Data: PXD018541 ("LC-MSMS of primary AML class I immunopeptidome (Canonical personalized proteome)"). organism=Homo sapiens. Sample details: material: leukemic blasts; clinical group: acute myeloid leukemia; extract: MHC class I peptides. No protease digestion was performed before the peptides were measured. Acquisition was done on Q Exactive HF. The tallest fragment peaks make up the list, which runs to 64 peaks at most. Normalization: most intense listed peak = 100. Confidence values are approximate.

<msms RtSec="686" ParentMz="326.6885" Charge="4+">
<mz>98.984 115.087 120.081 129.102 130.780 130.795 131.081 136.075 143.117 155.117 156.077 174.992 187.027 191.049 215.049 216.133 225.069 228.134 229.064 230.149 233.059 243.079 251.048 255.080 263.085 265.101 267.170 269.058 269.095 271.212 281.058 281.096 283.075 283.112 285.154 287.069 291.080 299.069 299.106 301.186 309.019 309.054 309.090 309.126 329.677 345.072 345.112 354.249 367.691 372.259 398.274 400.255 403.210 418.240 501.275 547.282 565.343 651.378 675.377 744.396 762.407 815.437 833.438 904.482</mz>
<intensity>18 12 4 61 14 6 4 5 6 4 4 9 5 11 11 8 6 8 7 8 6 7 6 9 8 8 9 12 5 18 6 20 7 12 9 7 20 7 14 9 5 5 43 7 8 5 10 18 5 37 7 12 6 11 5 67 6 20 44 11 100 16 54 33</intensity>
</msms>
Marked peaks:
418.240 y4
547.282 y5
675.377 y6
762.407 y7
833.438 y8
904.482 y9
230.149 b2
301.186 b3
400.255 b4
329.677 y6-NH3++
744.396 y7-H2O
815.437 y8-H2O
372.259 a4
501.275 internal SKER
Rank 1: TKAVAASKERSGV (confidence 0.99)
PTMs: none; Formula: C54H98N18O19; Calculated mass: 1302.7256 Da; Share of listed intensity explained: 44%; Backbone bonds with an ion: 8 of 12; Observed mass: 1302.725 Da